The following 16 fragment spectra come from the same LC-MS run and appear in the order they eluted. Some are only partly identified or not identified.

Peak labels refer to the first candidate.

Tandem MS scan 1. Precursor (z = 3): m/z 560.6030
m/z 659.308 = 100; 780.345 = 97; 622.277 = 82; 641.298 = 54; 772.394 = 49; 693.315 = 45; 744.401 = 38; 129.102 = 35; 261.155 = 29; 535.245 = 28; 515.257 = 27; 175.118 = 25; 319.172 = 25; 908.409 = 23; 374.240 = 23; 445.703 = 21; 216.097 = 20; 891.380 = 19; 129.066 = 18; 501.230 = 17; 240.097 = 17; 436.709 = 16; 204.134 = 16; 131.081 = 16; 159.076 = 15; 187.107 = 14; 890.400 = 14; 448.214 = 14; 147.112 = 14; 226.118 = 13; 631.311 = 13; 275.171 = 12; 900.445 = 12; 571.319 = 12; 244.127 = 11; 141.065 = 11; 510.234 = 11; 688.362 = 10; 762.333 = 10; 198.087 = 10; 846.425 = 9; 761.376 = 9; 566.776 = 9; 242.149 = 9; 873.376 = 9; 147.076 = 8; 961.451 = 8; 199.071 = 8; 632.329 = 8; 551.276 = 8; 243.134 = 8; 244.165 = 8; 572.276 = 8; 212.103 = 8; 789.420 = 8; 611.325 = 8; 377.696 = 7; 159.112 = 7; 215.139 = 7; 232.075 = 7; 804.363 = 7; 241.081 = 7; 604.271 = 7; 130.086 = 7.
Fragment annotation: none
Peptide: unknown

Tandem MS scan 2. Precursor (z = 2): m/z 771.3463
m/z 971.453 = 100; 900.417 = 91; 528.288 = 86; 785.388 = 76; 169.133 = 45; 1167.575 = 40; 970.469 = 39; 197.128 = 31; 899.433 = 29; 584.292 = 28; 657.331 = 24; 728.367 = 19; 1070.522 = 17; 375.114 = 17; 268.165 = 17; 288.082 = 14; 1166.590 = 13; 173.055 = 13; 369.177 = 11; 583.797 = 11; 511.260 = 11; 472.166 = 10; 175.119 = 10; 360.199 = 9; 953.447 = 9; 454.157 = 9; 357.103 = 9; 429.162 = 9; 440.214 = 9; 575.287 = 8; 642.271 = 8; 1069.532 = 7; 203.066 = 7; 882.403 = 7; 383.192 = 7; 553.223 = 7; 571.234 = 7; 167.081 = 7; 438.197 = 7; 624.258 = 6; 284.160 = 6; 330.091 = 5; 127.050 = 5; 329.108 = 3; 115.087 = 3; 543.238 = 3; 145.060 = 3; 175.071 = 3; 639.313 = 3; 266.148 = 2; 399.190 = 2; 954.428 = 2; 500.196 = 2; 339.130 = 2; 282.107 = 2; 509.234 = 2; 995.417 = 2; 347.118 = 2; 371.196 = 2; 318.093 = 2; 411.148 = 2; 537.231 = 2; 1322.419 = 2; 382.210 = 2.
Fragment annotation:
y1 +R: 175.119
y3 +GQ: 360.199
y5 +PA: 528.288
y6 +E: 657.331
y7 +A: 728.367
y8 +G: 785.388
y9 +N[Deamidated]: 900.417
y10 +A: 971.453
y11 +V: 1070.522
y12 +P: 1167.575
y12++: 584.292
b2 +GD: 173.055
b3 +D: 288.082
b4 +S: 375.114
b5 +P: 472.166
b6 +V: 571.234
b7 +A: 642.271
y5-NH3: 511.260
y9-H2O: 882.403
y10-H2O: 953.447
y10-NH3: 954.428
y12-H2O++: 575.287
b4-H2O: 357.103
b5-H2O: 454.157
b6-H2O: 553.223
b7-H2O: 624.258
a2: 145.060
a4: 347.118
a6: 543.238
int PV-CO: 169.133
int DS-CO: 175.071
int PV: 197.128
int DS: 203.066
int SPV-H2O: 266.148
int PVA: 268.165
int SPV: 284.160
int DDS: 318.093
int AEPA: 369.177
int PVAN[Deamidated]: 383.192
int DSPV: 399.190
int PVAN[Deamidated]G: 440.214
Peptide: GDDSPVAN[Deamidated]GAEPAGQR, high, 99%
Elemental formula: C61H96N20O27 | Mass error: +1.7 ppm | Backbone bonds with an ion: 12 of 15

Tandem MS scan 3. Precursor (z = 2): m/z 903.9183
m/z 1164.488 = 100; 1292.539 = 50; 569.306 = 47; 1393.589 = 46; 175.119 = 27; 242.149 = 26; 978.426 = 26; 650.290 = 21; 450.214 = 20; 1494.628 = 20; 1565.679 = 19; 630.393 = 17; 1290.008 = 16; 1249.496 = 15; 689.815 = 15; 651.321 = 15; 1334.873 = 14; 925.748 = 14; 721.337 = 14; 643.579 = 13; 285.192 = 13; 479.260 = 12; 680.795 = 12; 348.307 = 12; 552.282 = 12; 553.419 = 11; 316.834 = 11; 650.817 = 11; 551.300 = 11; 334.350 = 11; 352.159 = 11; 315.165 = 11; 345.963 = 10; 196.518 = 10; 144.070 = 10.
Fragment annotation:
y1 +R: 175.119
y3 +TC[Propionamide]: 450.214
y5 +AE: 650.290
y6 +A: 721.337
y8 +QE: 978.426
y10 +GE: 1164.488
y11 +Q: 1292.539
y12 +T: 1393.589
y13 +T: 1494.628
y14 +A: 1565.679
b3 +AAV: 242.149
Peptide: AAVATTQGEQEAAETC[Propionamide]R, medium, 75%; alternatively something else, very low, 25%

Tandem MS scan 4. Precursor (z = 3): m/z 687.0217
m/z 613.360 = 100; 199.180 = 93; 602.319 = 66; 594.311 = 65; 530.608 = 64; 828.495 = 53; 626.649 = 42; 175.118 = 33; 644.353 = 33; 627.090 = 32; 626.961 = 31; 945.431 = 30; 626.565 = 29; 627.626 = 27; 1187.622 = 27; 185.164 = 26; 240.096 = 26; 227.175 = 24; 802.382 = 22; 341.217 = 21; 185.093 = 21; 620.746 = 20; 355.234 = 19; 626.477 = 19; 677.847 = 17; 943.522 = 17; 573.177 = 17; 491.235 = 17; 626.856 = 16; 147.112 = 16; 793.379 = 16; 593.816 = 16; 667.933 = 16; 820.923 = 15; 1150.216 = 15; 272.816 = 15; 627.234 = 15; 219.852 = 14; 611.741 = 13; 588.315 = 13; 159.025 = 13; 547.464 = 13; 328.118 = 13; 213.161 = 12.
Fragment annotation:
y1 +K: 147.112
y5: 613.360
y7 +SK: 828.495
y8 +N[Deamidated]: 943.522
y10 +PM[Oxidation]: 1187.622
y10++: 594.311
y14++: 802.382
b2 +LL: 227.175
b3 +Q: 355.234
y14-H2O++: 793.379
a2: 199.180
Peptide: LLQTTNNSPM[Oxidation]N[Deamidated]SKPQQIK, fairly high, 85%; alternatively something else, very low, 15%
Elemental formula: C86H147N25O31S | Mass error: +0.8 ppm | Backbone bonds with an ion: 8 of 17

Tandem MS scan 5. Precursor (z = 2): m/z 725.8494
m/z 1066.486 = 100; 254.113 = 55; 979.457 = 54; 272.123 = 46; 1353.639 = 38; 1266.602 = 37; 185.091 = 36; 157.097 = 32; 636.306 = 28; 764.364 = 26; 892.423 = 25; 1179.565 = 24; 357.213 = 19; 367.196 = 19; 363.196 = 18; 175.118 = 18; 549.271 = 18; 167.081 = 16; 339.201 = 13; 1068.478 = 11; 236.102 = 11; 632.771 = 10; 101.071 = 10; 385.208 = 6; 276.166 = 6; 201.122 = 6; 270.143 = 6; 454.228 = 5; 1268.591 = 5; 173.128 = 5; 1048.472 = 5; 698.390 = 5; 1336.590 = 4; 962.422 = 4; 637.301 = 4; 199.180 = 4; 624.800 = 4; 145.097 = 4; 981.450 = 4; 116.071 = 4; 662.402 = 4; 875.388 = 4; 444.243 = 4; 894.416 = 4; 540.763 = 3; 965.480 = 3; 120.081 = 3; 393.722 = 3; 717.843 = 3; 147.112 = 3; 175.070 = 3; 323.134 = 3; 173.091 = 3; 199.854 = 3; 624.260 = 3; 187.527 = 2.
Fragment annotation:
y1 +R: 175.118
y2 +T: 276.166
y3 +S: 363.196
y4 +W: 549.271
y5 +S: 636.306
y6 +Q: 764.364
y7 +Q: 892.423
y8 +S: 979.457
y9 +S: 1066.486
y10 +L: 1179.565
y11 +S: 1266.602
y12 +S: 1353.639
b2 +PS: 185.091
b3 +S: 272.123
b4 +L: 385.208
y7-NH3: 875.388
y8-NH3: 962.422
y9-H2O: 1048.472
y11-H2O++: 624.800
b2-H2O: 167.081
b3-H2O: 254.113
b4-H2O: 367.196
b5-H2O: 454.228
a2: 157.097
a4: 357.213
int SL-CO: 173.128
int SS: 175.070
int SL: 201.122
Q immonium: 101.071
Peptide: PSSLSSQQSWSTR, high, 99%
Elemental formula: C60H95N19O23 | Mass error: -0.4 ppm | Backbone bonds with an ion: 12 of 12

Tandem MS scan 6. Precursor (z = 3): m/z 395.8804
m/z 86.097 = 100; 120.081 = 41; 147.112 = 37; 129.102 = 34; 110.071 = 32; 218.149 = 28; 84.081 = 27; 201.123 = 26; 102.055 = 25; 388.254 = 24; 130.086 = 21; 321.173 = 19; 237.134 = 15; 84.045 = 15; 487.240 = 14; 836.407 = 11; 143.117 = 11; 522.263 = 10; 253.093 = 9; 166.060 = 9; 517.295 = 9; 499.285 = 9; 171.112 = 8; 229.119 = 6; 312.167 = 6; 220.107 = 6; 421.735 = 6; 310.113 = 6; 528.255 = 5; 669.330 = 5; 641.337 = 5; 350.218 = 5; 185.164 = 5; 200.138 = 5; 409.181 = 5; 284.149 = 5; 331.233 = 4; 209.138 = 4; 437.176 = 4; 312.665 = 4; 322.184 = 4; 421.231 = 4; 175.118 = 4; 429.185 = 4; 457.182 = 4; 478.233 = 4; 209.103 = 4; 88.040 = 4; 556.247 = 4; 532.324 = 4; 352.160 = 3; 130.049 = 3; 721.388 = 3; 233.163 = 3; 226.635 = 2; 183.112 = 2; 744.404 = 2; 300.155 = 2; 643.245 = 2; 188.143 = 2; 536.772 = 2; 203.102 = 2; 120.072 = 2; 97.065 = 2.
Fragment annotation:
y1 +K: 147.112
y2 +A: 218.149
y3 +L: 331.233
y4 +G: 388.254
y5 +E: 517.295
y7 +GF: 721.388
y8 +D: 836.407
y9++ +H: 487.240
y10++ +V: 536.772
b3 +IVH: 350.218
b5 +DG: 522.263
b6 +F: 669.330
y1-H2O: 129.102
y1-NH3: 130.086
y2-H2O: 200.138
y2-NH3: 201.123
y5-H2O: 499.285
y9-H2O++: 478.233
y10-NH3++: 528.255
a2: 185.164
a6: 641.337
int GL-CO: 143.117
int GL: 171.112
int VH-CO: 209.138
int VH: 237.134
int HD: 253.093
int EGL: 300.155
int HDG: 310.113
int VHD: 352.160
int VHDG: 409.181
int HDGF: 457.182
E-H2O immonium: 84.045
K-NH3 immonium: 84.081
L/I immonium: 86.097
D immonium: 88.040
E immonium: 102.055
H immonium: 110.071
F immonium: 120.081
Peptide: IVHDGFEGLAK, high, 99%
Elemental formula: C54H84N14O16 | Mass error: +0.3 ppm | Backbone bonds with an ion: 10 of 10

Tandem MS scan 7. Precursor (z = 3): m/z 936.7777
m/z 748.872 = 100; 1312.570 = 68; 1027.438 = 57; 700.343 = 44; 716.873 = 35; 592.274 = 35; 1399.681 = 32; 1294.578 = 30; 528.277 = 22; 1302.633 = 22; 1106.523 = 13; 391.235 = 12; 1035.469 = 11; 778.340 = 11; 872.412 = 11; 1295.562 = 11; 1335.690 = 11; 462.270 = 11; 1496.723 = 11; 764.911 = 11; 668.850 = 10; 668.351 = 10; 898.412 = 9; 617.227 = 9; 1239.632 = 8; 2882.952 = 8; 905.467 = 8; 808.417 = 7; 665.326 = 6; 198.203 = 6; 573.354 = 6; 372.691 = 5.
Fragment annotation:
y6: 592.274
y8 +GE: 778.340
y11 +VGT: 1035.469
y12 +A: 1106.523
y14 +PV: 1302.633
y15 +P: 1399.681
y15++: 700.343
y16 +P: 1496.723
y16++: 748.872
b9: 898.412
b10 +E: 1027.438
b13 +PST: 1312.570
y6-CH4SO: 528.277
y10-CH4SO: 872.412
y15-CH4SO: 1335.690
y15-CH4SO++: 668.351
y16-CH4SO++: 716.873
b13-H2O: 1294.578
b13-NH3: 1295.562
int PPPV: 391.235
int PPPVA: 462.270
y15-CH4SO++ iso1: 668.850
Peptide: AGGPKPC[Carbamidomethyl]SE[Methyl]EPSTPPPVAVGTGEPGGSM[Oxidation]K, very low, 25%; alternatively AGGPK[Methyl]PC[Carbamidomethyl]SEEPSTPPPVAVGTGEPGGSM[Oxidation]K, very low, 10%; alternatively something else, medium, 65%
These differ only in where the modification sits.

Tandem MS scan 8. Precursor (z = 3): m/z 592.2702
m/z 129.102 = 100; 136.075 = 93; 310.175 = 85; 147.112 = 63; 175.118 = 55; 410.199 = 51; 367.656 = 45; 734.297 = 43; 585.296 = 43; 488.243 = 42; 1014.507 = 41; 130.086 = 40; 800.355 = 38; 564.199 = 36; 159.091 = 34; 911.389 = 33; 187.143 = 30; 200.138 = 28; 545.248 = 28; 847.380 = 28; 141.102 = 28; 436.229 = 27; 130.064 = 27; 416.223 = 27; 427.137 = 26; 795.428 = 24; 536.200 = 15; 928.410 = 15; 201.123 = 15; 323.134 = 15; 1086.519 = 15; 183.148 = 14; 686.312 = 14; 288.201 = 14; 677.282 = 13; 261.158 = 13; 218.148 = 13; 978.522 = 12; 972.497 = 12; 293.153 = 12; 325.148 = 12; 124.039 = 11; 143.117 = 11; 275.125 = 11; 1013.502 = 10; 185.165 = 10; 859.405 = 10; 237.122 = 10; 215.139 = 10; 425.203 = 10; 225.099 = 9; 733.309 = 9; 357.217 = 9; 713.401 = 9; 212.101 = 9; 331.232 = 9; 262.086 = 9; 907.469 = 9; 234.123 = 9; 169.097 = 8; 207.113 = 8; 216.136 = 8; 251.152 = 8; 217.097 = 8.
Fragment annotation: none
Peptide: no confident match

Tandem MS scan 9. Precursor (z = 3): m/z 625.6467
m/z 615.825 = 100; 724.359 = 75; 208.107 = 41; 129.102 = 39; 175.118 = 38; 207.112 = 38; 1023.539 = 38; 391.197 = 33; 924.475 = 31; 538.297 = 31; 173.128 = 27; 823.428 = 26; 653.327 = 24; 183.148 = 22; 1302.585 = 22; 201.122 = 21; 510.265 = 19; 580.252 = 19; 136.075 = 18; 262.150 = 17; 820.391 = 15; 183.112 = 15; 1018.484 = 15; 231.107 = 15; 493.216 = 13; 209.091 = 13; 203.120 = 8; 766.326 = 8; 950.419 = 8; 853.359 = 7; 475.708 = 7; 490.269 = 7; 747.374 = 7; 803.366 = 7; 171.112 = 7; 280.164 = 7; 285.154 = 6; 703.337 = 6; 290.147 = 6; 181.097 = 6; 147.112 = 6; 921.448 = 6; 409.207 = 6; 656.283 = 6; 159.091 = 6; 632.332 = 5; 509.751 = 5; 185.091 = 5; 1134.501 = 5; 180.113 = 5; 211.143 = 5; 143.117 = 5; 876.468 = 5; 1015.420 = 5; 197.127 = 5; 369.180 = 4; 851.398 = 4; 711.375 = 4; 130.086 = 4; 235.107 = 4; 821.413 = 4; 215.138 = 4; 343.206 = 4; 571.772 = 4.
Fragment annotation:
y1 +R: 175.118
y4 +GSC[Propionamide]: 493.216
y5 +S: 580.252
y6 +W: 766.326
y7 +S: 853.359
y8 +P: 950.419
y8++: 475.708
y10 +PS: 1134.501
y12 +PA: 1302.585
b2 +SF: 235.107
b14-H2O++: 711.375
a2: 207.112
W immonium: 159.091
Peptide: SFPIKPAPSPSWSGSC[Propionamide]R, medium, 70%; alternatively something else, very low, 30%

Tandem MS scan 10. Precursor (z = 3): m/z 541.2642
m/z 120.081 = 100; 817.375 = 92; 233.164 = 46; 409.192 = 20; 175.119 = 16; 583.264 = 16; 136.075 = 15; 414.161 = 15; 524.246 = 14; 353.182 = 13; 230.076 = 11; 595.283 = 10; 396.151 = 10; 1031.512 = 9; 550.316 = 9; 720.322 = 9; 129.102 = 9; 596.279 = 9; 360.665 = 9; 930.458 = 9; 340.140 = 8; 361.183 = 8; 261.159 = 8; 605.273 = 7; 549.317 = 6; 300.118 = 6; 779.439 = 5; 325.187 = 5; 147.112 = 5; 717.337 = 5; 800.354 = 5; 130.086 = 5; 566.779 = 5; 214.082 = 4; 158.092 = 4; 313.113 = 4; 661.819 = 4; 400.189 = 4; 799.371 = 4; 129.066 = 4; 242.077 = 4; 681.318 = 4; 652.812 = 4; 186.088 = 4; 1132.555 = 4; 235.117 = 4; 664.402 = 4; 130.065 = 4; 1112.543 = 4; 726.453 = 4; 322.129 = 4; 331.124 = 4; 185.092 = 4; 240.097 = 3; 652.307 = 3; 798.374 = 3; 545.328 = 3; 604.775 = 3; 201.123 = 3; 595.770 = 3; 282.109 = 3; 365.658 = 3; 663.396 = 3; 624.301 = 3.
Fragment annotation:
y1 +R: 175.119
y4 +SC[Propionamide]F: 583.264
y5 +H: 720.322
y5++: 360.665
y6 +P: 817.375
y6++: 409.192
y7 +L: 930.458
y8 +T: 1031.512
y9 +T: 1132.555
y9++: 566.779
y11++ +ND: 681.318
b2 +FL: 261.159
y1-NH3: 158.092
y6-H2O: 799.371
y6-NH3: 800.354
y6-H2O++: 400.189
a2: 233.164
int ND: 230.076
int PH: 235.117
int NDT-H2O: 313.113
int NDT: 331.124
F immonium: 120.081
Peptide: FLNDTTLPHSC[Propionamide]FR, medium, 70%; alternatively something else, very low, 30%

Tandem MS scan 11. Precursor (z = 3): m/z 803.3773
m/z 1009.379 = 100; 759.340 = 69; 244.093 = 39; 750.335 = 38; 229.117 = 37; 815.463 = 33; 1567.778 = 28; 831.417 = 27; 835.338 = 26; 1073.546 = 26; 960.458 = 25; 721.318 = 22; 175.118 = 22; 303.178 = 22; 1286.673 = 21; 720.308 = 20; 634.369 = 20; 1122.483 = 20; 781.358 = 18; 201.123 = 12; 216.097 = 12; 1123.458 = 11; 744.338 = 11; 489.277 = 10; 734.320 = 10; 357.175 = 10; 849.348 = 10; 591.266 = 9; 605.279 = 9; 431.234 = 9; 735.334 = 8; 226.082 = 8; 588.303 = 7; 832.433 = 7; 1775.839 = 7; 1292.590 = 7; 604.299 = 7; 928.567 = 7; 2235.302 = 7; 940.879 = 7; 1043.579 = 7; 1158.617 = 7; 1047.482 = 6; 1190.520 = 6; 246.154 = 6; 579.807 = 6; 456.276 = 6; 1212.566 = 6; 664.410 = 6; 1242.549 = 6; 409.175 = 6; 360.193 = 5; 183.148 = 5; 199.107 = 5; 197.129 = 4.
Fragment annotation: none
Peptide: no confident match

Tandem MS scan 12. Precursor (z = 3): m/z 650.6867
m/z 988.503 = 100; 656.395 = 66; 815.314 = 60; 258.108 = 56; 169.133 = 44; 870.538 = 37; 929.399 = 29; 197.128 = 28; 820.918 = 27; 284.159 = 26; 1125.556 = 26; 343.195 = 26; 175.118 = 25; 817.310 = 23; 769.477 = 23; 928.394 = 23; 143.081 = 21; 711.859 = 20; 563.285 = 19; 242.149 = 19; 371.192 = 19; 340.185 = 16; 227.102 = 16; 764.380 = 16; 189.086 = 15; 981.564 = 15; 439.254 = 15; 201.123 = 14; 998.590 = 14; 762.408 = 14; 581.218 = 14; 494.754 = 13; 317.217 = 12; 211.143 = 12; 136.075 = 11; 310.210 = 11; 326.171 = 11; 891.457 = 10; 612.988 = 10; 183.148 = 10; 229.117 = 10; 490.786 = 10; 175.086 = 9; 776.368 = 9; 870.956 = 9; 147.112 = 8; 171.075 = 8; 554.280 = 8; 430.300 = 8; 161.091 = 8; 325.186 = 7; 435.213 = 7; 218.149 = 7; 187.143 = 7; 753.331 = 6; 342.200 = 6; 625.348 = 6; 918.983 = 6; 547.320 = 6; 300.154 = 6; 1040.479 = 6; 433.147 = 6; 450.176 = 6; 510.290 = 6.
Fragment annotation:
y1 +R: 175.118
y5: 547.320
y7 +SQ: 762.408
y8 +E: 891.457
y9 +P: 988.503
y9++: 494.754
y10 +H: 1125.556
y10++: 563.285
y13++ +SW[Oxidation]I: 764.380
y14++ +L: 820.918
y16++ +PV: 918.983
y16+++: 612.988
b2 +IP: 211.143
b3 +V: 310.210
y10-H2O++: 554.280
y12-H2O++: 711.859
a2: 183.148
Peptide: IPVLSW[Oxidation]IHPESQATVTR, medium, 70%; alternatively something else, very low, 30%

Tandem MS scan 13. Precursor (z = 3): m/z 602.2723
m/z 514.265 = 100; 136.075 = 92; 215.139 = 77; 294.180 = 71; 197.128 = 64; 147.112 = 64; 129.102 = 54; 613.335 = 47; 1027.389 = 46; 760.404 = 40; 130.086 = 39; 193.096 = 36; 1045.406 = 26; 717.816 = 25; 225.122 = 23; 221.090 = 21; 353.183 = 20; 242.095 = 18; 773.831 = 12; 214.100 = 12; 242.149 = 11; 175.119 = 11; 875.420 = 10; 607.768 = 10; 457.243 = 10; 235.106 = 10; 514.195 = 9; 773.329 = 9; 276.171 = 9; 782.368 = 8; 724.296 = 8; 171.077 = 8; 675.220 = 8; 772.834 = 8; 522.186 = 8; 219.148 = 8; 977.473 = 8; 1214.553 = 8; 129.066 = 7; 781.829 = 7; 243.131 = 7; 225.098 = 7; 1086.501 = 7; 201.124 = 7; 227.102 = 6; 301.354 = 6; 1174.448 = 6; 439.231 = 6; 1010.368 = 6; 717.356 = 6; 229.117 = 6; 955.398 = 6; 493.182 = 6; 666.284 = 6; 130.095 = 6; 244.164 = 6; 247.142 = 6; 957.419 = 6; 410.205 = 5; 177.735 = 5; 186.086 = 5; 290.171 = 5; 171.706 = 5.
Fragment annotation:
y1 +K: 147.112
y2 +F: 294.180
y3 +Y: 457.243
y4 +G: 514.265
y5 +V: 613.335
y6 +F: 760.404
y7 +D: 875.420
y10 +E[Cation:Na]ST: 1214.553
y10++: 607.768
y12++ +GY: 717.816
y13++ +Q: 781.829
b2 +EL: 243.131
b9: 1045.406
y1-H2O: 129.102
y1-NH3: 130.086
y2-H2O: 276.171
y3-H2O: 439.231
y13-H2O++: 772.834
y13-NH3++: 773.329
b2-H2O: 225.122
b3-H2O: 353.183
b4-H2O: 410.205
b6-H2O: 724.296
b9-H2O: 1027.389
b10-H2O: 1174.448
a2: 215.139
int QG: 186.086
int GY-CO: 193.096
int FV-CO: 219.148
int GY: 221.090
int LQ: 242.149
int FV: 247.142
Y immonium: 136.075
y13-NH3++ iso1: 773.831
Peptide: ELQGYESTDFVGYFK and a sodium ion in place of a proton (+21.982 Da), position not fixed by the fragments, fairly high, 90%

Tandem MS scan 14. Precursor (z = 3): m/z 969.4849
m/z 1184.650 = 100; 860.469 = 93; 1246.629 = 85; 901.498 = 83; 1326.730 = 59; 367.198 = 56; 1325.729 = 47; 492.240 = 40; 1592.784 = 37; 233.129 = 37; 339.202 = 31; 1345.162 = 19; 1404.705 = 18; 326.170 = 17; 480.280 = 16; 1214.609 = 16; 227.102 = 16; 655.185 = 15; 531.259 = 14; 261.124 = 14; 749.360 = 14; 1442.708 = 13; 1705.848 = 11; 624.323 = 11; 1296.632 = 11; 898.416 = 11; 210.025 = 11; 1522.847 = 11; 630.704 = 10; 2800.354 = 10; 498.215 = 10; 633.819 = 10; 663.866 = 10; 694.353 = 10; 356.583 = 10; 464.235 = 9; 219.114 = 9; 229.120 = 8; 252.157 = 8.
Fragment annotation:
y4: 464.235
y8: 860.469
y11 +PSW[Oxidation]: 1246.629
y13 +SA: 1404.705
y15 +TS: 1592.784
y16 +L: 1705.848
y23++: 1214.609
b2 +AF: 219.114
b7: 749.360
b12-H2O: 1296.632
int PYGNV: 531.259
Peptide: AFPYGNVAFPHLTSSAPSW[Oxidation]PSLVDTTK, low, 40%; alternatively something else, low, 60%

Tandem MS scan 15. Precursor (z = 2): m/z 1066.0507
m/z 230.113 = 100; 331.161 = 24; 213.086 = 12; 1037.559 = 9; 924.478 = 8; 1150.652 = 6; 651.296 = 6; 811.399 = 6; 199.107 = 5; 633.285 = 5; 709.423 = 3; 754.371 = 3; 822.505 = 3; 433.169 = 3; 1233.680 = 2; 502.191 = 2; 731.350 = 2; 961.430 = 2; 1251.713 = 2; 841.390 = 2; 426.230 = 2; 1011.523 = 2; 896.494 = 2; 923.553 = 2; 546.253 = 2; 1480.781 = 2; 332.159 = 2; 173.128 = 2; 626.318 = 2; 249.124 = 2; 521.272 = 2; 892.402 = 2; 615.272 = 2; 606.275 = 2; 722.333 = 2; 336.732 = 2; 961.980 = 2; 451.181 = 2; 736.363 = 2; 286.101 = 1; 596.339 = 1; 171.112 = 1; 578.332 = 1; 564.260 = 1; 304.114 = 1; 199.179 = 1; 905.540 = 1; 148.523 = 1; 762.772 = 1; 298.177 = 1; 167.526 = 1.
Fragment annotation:
y2 +PN: 230.113
y3 +T: 331.161
b2 +FT: 249.124
b4 +DS: 451.181
b5 +L: 564.260
b6 +S: 651.296
b9 +PGS: 892.402
y2-NH3: 213.086
y4-H2O: 426.230
y7-H2O: 709.423
b4-H2O: 433.169
b5-H2O: 546.253
b6-H2O: 633.285
b10-H2O: 961.430
int GL: 171.112
int TP: 199.107
int TDS-H2O: 286.101
int LSP: 298.177
int TDS: 304.114
int PLSQGL: 596.339
Peptide: FTDSLSPGSSPLSQGLLLTPN, fairly high, 90%
Elemental formula: C94H151N23O33 | Mass error: +1.1 ppm | Backbone bonds with an ion: 7 of 20

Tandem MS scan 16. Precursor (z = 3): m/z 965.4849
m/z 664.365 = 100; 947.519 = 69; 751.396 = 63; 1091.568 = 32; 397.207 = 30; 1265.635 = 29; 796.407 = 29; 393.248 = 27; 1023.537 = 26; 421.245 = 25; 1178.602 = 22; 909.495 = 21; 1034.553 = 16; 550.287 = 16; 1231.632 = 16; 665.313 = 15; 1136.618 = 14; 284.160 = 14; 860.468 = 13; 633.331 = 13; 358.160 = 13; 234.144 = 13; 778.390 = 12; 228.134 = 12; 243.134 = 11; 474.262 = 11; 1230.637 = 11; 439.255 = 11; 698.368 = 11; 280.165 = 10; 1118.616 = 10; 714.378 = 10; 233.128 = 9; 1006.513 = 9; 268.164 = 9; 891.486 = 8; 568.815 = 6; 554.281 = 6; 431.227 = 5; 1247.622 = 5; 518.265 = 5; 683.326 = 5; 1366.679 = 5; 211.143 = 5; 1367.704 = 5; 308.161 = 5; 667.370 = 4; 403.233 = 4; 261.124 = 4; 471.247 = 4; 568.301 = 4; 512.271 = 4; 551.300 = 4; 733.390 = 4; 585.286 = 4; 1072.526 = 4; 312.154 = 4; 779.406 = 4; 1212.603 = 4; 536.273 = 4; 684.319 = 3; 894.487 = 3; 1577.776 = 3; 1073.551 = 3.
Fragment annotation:
y2 +SK: 234.144
y3 +Y: 397.207
y5++ +GL: 284.160
y6 +P: 664.365
y7 +S: 751.396
y9 +PV: 947.519
y9++: 474.262
y10 +S: 1034.553
y11 +G: 1091.568
y12 +S: 1178.602
y13 +S: 1265.635
y14 +T: 1366.679
b4: 439.255
b5 +E: 568.301
b6 +D: 683.326
b7 +I: 796.407
b8 +L: 909.495
b9 +N: 1023.537
b10 +L: 1136.618
y7-H2O: 733.390
y11-H2O: 1073.551
y13-H2O: 1247.622
b3-H2O: 308.161
b4-H2O: 421.245
b5-H2O: 550.287
b6-H2O: 665.313
b7-H2O: 778.390
b8-H2O: 891.486
b9-NH3: 1006.513
b10-H2O: 1118.616
int LN: 228.134
int IE: 243.134
int PGL: 268.164
int IED: 358.160
int PGLY: 431.227
int IEDI: 471.247
int PVIED: 554.281
int PVIEDI: 667.370
Peptide: EPVIEDILNLESSSTSSGSPVSPGLYSK with an M+2 precursor, high, 99%
Elemental formula: C125H202N30O48 | Backbone bonds with an ion: 18 of 27

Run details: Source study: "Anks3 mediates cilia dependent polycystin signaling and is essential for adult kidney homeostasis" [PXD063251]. Species sampled: Mus musculus. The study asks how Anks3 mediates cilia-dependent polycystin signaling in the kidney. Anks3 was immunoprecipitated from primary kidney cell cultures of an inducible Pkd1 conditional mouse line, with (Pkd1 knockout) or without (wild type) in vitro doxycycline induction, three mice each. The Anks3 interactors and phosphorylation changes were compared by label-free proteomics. The sample: strain: Pkd1 flox/flox; Pax8rtTA; TetOCre; material: primary kidney cell culture; extract: anti-Anks3 immunoprecipitate, 75 kDa gel band. Digest: trypsin. Recorded on Q Exactive Plus.